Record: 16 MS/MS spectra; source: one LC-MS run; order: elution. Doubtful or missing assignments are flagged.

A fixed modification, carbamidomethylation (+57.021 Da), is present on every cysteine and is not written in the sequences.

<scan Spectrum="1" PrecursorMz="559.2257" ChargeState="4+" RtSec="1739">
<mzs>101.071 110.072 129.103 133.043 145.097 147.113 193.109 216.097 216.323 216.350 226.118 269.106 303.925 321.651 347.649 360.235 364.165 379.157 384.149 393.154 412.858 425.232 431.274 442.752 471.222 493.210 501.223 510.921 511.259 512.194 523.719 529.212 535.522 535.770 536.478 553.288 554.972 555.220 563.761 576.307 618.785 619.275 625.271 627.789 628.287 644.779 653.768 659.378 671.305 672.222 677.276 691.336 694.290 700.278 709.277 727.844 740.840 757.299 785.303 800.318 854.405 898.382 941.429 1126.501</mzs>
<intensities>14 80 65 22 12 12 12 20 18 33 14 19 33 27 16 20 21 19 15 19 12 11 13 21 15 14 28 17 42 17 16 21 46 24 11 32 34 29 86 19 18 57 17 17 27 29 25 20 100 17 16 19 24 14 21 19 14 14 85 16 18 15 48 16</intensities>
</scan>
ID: HMENCKQEMFTCHHCGK, probability 0.99
Matched peaks: 101.071 imm(Q); 110.072 imm(H); 129.103 y1-H2O; 133.043 imm(C(cam)); 147.113 y1; 269.106 b2; 364.165 y3; 501.223 y4; 512.194 b4; 523.719 y8^2; 529.212 b8^2; 554.972 prec-NH3^4; 555.220 prec-NH3^4 13C; 653.768 y10^2; 672.222 b5; 709.277 y11-NH3^2; 800.318 b6

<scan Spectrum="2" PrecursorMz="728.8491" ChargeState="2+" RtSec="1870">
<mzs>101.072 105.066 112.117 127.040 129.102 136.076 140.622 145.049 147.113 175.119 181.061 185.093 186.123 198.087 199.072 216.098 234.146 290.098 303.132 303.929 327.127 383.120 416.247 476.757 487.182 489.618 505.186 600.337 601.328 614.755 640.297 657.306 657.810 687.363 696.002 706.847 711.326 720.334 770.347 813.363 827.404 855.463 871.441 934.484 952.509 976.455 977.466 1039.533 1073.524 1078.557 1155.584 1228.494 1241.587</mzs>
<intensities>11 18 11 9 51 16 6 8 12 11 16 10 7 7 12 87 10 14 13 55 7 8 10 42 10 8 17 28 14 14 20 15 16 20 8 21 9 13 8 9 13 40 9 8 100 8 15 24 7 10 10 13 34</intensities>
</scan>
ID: SQSDSPPASPSPTAK, probability 0.99
Matched peaks: 101.072 imm(Q); 129.102 y1-H2O; 147.113 y1; 185.093 int. SP; 198.087 b2-H2O; 199.072 b2-NH3; 216.098 b2; 290.098 int. SDS; 303.132 b3; 416.247 y4; 476.757 y10^2; 487.182 b5-H2O; 505.186 b5; 600.337 y6; 687.363 y7; 720.334 prec-NH3^2; 855.463 y9; 934.484 y10-H2O; 952.509 y10; 1039.533 y11; 1241.587 y13

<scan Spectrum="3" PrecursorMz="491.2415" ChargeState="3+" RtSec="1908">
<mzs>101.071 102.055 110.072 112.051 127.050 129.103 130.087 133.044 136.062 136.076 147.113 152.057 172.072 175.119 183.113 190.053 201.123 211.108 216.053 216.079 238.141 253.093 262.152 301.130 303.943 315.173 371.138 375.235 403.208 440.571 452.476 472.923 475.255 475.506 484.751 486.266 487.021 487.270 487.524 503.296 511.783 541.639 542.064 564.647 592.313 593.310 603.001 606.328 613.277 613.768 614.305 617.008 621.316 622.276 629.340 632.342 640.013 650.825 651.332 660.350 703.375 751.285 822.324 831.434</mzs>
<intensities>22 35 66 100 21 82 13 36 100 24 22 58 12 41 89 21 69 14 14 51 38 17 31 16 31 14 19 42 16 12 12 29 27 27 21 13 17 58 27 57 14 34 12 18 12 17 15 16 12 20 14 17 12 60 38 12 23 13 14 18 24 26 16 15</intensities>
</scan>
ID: GNDYHKQPWQAK, probability 0.90
Matched peaks: 101.071 imm(Q); 110.072 imm(H); 129.103 y1-H2O; 130.087 y1-NH3; 136.076 imm(Y); 147.113 y1; 172.072 b2; 201.123 y2-NH3; 315.173 y5^2; 511.783 y8^2; 593.310 y9^2; 629.340 y5; 650.825 y10^2; 651.332 y10^2 13C
Apparently also in the isolation window: EVCDHQAEQLSR, charge 3, m/z 491.22; its peaks: 175.119 y1; 262.152 y2; 375.235 y3; 503.296 y4; 703.375 y6; 831.434 y7

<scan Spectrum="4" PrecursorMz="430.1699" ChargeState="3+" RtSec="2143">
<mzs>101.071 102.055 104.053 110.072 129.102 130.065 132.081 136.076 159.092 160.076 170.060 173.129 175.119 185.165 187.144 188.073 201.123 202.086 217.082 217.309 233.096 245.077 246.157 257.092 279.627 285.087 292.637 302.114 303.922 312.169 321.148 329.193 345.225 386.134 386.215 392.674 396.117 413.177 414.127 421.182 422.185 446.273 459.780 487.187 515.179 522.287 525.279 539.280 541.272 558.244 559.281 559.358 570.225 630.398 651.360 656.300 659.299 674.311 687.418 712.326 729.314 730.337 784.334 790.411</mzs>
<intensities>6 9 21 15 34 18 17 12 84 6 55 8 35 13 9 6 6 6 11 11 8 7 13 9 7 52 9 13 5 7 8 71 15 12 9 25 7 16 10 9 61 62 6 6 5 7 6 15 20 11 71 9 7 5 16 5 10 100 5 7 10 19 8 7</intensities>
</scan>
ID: MEEDPEHMDR, probability 0.90
Matched peaks: 102.055 imm(E); 104.053 imm(M); 110.072 imm(H); 175.119 y1; 233.096 a2; 279.627 y4^2; 392.674 y6^2; 421.182 y3; 558.244 y4; 570.225 y9-H2O^2; 784.334 y6

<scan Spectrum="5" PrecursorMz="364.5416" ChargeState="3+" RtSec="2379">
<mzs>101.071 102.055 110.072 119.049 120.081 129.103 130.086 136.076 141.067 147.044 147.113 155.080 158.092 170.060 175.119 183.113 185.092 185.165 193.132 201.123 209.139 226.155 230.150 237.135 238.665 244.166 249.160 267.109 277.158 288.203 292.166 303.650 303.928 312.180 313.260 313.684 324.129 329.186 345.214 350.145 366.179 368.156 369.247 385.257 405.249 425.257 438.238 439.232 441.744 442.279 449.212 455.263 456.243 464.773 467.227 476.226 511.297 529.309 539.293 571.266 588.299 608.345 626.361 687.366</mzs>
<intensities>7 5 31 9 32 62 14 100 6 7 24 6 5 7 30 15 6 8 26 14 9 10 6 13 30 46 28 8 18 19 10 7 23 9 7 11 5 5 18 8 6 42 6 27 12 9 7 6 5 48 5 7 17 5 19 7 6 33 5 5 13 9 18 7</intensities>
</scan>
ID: YKLVDQTPK, probability 0.99
Matched peaks: 101.071 imm(Q); 129.103 y1-H2O; 130.086 y1-NH3; 136.076 imm(Y); 147.113 y1; 226.155 y2-H2O; 244.166 y2; 292.166 b2; 345.214 y3; 405.249 b3; 455.263 y4-H2O; 456.243 y4-NH3; 464.773 y8^2; 571.266 y5-NH3; 588.299 y5; 687.366 y6
Apparently also in the isolation window: TEHVPSGPLR, charge 3, m/z 364.87; its peaks: 175.119 y1; 288.203 y2; 368.156 b3; 385.257 y3; 442.279 y4; 467.227 b4; 529.309 y5; 626.361 y6

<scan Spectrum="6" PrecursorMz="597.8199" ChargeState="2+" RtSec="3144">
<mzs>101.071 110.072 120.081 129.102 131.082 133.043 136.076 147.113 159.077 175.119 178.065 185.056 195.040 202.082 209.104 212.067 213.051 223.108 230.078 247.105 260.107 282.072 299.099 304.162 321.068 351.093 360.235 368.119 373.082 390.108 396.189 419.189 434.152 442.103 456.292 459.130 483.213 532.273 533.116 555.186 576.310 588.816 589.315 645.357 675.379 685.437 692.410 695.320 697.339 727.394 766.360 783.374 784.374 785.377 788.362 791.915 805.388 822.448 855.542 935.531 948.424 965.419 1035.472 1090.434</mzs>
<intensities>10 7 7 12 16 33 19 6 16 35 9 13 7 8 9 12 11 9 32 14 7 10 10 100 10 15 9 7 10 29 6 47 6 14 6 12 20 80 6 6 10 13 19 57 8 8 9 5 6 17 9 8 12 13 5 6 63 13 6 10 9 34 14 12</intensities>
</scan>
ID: QMIFVTDKGR, probability 0.90
Matched peaks: 101.071 a1; 120.081 imm(F); 175.119 y1; 260.107 b2; 360.235 y3; 576.310 y5; 588.816 prec-H2O^2; 589.315 prec-H2O^2 13C; 675.379 y6; 822.448 y7; 935.531 y8
Apparently also in the isolation window: DNCCILDER, charge 2, m/z 597.75; its peaks: 230.078 b2; 304.162 y2; 390.108 b3; 419.189 y3; 532.273 y4; 645.357 y5; 805.388 y6; 965.419 y7

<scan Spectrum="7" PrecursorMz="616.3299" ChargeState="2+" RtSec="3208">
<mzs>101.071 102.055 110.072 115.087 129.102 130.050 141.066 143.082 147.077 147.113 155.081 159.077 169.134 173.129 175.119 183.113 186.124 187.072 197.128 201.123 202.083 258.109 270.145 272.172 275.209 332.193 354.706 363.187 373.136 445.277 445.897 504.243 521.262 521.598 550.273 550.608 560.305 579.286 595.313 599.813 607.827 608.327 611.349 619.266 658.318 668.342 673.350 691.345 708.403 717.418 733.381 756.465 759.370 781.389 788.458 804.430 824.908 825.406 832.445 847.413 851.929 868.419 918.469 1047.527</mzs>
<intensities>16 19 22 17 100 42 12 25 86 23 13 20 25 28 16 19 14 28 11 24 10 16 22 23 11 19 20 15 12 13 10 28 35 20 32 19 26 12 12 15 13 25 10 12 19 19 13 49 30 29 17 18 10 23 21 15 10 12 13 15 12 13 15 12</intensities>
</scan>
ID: KEQEEKAEIK, probability 0.60; alternatively none of these, probability 0.40
Matched peaks: 101.071 imm(Q); 102.055 imm(E); 129.102 y1-H2O; 147.113 y1; 607.827 prec-NH3^2; 717.418 y6; 825.406 b7-H2O

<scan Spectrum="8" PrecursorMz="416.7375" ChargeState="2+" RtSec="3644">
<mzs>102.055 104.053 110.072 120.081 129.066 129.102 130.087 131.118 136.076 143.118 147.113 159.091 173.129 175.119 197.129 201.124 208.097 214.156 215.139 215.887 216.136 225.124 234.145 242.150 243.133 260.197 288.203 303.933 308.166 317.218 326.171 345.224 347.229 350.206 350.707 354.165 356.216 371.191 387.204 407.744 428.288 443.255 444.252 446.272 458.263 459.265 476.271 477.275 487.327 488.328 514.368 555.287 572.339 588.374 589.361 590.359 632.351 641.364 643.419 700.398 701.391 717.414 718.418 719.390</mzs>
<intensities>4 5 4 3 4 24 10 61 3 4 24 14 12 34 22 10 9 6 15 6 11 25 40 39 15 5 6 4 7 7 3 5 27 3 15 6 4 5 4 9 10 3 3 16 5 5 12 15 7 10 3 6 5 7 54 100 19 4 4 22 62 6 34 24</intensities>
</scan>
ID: LSWTVAR, probability 0.98
Matched peaks: 159.091 imm(W); 173.129 a2; 175.119 y1; 201.124 b2; 308.166 y5-NH3^2; 345.224 y3; 387.204 b3; 446.272 y4; 632.351 y5; 719.390 y6

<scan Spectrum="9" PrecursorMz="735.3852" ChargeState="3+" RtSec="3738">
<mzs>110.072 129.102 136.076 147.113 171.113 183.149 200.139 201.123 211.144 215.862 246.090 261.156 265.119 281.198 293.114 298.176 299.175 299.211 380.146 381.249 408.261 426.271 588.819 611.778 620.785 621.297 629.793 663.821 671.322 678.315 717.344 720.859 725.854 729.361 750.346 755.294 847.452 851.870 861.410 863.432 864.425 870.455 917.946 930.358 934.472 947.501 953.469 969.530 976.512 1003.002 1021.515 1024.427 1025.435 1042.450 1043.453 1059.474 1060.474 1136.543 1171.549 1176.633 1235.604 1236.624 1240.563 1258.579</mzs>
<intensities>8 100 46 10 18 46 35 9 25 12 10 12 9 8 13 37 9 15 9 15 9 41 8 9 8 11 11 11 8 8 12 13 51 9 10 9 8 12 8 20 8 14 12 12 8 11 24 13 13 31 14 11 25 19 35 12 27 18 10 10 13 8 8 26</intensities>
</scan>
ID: AKVALEEEVVDSSISEKENK, probability 0.99
Matched peaks: 129.102 y1-H2O; 147.113 y1; 200.139 b2; 261.156 y2; 281.198 b3-H2O; 298.176 b6-NH3^2; 299.211 b3; 717.344 y6-NH3; 847.452 y7; 861.410 y15^2; 870.455 b8; 917.946 y16^2; 934.472 y8; 953.469 y17^2; 969.530 b9; 1003.002 y18^2; 1021.515 y9; 1136.543 y10; 1235.604 y11

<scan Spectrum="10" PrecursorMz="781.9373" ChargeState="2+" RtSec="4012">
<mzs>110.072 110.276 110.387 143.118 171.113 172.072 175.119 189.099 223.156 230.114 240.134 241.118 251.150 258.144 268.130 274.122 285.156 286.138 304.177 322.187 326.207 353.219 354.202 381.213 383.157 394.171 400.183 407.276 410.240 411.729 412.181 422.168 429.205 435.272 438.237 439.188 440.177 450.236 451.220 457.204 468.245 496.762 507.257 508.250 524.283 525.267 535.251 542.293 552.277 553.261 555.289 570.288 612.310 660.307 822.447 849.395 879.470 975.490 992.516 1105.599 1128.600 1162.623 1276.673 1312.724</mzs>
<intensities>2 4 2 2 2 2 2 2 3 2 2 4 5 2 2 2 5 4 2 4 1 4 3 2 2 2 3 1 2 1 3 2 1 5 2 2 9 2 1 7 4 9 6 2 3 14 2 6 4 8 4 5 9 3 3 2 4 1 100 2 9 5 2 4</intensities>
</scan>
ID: HLAIPATQQLTVDR, probability 0.90
Matched peaks: 110.072 imm(H); 175.119 y1; 223.156 a2; 251.150 b2; 304.177 b3-H2O; 322.187 b3; 407.276 a4; 435.272 b4; 1128.600 y10; 1312.724 y12

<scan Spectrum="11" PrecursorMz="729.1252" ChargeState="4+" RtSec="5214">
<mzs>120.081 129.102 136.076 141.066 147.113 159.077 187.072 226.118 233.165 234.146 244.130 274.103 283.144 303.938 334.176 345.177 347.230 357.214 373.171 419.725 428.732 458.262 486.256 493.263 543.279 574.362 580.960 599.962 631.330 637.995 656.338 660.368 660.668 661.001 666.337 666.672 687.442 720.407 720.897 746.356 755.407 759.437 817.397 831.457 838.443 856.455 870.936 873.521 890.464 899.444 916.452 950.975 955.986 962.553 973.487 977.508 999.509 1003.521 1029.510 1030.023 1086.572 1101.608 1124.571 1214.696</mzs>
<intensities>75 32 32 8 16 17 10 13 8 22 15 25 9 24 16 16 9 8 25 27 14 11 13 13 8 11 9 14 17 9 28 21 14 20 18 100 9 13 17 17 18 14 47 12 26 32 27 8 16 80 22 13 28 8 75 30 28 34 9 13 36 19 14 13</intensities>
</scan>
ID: RLAAEDVTFIGPDTHAIQAMGDKIESK, probability 0.90
Matched peaks: 120.081 imm(F); 129.102 y1-H2O; 147.113 y1; 234.146 y2; 345.177 y3-H2O; 357.214 int. DKI; 419.725 b8-H2O^2; 428.732 b8^2; 458.262 y4-H2O; 486.256 int. DKIE; 493.263 b9-H2O^2; 580.960 y16^3; 599.962 y17^3; 656.338 b6; 755.407 b7; 838.443 b8-H2O; 856.455 b8; 870.936 y16^2; 899.444 y17^2; 955.986 y18^2; 1003.521 b9
Apparently also in the isolation window: GIYFSMVSVQAGAK, charge 2, m/z 729.37; its peaks: 334.176 b3; 660.368 y7; 759.437 y8; 977.508 y10

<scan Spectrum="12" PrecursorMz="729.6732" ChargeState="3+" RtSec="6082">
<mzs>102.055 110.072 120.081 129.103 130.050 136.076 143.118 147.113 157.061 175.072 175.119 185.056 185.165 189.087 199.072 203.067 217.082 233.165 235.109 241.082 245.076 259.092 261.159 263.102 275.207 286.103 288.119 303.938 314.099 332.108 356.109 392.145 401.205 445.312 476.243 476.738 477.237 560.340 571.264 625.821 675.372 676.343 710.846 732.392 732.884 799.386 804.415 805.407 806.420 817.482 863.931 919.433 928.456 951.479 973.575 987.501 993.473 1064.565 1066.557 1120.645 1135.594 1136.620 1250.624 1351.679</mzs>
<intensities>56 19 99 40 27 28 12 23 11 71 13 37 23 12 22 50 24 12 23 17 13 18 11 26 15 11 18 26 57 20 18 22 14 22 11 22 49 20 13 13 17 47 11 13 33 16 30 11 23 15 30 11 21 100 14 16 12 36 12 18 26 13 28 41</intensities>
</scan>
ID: DSEEDFLTDAIFEDDGIKK, probability 0.99
Matched peaks: 102.055 imm(E); 120.081 imm(F); 129.103 y1-H2O; 147.113 y1; 175.072 a2; 185.056 b2-H2O; 189.087 int. SE-CO; 199.072 int. SE-H2O; 203.067 b2; 217.082 int. SE; 233.165 int. FL-CO; 235.109 int. DF-CO; 241.082 int. EE-H2O; 245.076 int. ED; 259.092 int. EE; 261.159 int. FL; 263.102 int. DF; 275.207 y2; 288.119 int. TDA; 314.099 b3-H2O; 332.108 b3; 392.145 int. EDF; 401.205 int. LTDA; 445.312 y4; 476.243 y8^2; 477.237 int. DFLT; 560.340 y5; 625.821 y11^2; 675.372 y6; 676.343 y12^2; 732.884 y13^2; 804.415 y7; 806.420 y14^2; 863.931 y15^2; 919.433 y16-H2O^2; 928.456 y16^2; 951.479 y8; 1064.565 y9; 1135.594 y10; 1250.624 y11; 1351.679 y12

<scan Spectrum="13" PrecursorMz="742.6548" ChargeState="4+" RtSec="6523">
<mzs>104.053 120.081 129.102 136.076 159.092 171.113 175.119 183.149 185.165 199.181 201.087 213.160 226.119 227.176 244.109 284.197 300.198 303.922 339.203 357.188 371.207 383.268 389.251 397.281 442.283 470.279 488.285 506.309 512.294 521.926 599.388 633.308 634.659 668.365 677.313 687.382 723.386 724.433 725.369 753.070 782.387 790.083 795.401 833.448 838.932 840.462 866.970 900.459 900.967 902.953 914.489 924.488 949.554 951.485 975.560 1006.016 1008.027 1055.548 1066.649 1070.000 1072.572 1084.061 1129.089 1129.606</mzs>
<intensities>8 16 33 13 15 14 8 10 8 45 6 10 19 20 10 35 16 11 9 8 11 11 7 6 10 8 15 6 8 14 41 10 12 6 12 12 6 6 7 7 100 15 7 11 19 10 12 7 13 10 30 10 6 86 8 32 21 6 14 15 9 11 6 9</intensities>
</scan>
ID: LLGWIQNKLPQLPITNFSRDWQSGR, probability 0.99
Matched peaks: 120.081 imm(F); 159.092 imm(W); 171.113 int. LG; 175.119 y1; 199.181 a2; 226.119 int. PQ; 227.176 b2; 244.109 int. GW; 284.197 b3; 339.203 int. LPQ; 371.207 int. QNK; 442.283 a4; 470.279 b4; 521.926 y13^3; 633.308 y5; 634.659 y16^3; 677.313 y11^2; 753.070 y19^3; 782.387 y13^2; 833.448 y21^3; 838.932 y14^2; 902.953 y15^2; 914.489 y23^3; 951.485 y16^2; 1008.027 y17^2; 1066.649 b9; 1129.089 y19^2

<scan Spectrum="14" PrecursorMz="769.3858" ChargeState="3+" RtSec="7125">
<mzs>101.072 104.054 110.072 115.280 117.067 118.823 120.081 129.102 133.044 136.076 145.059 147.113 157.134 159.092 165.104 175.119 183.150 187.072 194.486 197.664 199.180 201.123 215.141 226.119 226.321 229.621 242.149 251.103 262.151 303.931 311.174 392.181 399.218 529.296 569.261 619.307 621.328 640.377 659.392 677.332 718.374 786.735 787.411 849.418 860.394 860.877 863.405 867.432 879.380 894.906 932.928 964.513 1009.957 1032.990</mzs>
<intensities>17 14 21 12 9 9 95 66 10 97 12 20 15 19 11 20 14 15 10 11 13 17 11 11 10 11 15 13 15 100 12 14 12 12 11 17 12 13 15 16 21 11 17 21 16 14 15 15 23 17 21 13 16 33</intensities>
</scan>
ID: AGLSLMWNREDALMVELDSR, probability 0.90
Matched peaks: 101.072 a2; 104.054 imm(M); 159.092 imm(W); 175.119 y1; 242.149 b3; 262.151 y2; 311.174 b4-H2O; 619.307 y5; 718.374 y6; 849.418 y7; 867.432 y14^2; 932.928 y15^2; 1032.990 y17^2

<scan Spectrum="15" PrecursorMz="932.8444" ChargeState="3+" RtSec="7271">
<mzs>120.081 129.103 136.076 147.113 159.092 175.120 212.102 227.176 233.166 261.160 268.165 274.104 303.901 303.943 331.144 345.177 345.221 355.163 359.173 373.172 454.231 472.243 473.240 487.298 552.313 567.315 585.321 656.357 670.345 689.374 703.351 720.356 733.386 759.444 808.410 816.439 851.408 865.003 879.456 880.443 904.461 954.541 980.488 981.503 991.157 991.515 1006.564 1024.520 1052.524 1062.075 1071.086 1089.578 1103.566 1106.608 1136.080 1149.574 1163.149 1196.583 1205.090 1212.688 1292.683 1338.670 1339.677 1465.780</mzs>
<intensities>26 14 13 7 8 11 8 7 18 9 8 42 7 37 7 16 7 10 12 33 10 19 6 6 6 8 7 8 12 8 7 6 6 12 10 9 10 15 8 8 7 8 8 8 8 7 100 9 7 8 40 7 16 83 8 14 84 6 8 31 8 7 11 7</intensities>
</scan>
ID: TGDVVLAEPADFESLLLSRPVLEGLR, probability 0.90
Matched peaks: 120.081 imm(F); 175.120 y1; 227.176 int. LL; 274.104 b3; 345.177 a4; 345.221 y3; 355.163 b4-H2O; 373.172 b4; 454.231 b5-H2O; 472.243 b5; 567.315 b6-H2O; 585.321 b6; 656.357 b7; 865.003 y15^2; 1006.564 y18^2; 1062.075 y19-H2O^2; 1071.086 y19^2; 1106.608 y20^2; 1163.149 y21^2; 1212.688 y22^2

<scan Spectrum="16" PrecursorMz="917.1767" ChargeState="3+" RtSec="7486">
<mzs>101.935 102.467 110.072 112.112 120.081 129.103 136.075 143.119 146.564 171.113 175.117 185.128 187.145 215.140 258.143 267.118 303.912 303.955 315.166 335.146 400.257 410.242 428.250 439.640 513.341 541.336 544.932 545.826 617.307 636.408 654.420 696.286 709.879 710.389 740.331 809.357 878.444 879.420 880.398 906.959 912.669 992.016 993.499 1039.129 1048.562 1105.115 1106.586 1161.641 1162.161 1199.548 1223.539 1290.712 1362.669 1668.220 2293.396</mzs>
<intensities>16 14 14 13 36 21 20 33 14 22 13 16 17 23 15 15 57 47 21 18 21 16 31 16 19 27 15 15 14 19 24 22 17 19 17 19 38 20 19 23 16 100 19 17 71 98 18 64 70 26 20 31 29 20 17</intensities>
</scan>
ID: GLSGLLLIGLGGAHKLEELQELEFGR, probability 0.90
Matched peaks: 110.072 imm(H); 120.081 imm(F); 143.119 a2; 171.113 b2; 175.117 y1; 258.143 b3; 315.166 b4; 400.257 a5; 410.242 b5-H2O; 428.250 b5; 513.341 a6; 541.336 b6; 636.408 b7-H2O; 654.420 b7; 878.444 y7; 906.959 y16^2; 992.016 y18^2; 1048.562 y19^2; 1105.115 y20^2; 1161.641 y21^2; 1362.669 y11

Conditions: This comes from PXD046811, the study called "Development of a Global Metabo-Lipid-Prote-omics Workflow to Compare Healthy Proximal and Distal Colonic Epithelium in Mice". Organism of origin: Mus musculus. Recorded for this sample: genotype: wild type; health: healthy. Proteins were subjected to digestion with trypsin. Which instrument and fragmentation? Q Exactive HF-X and HCD.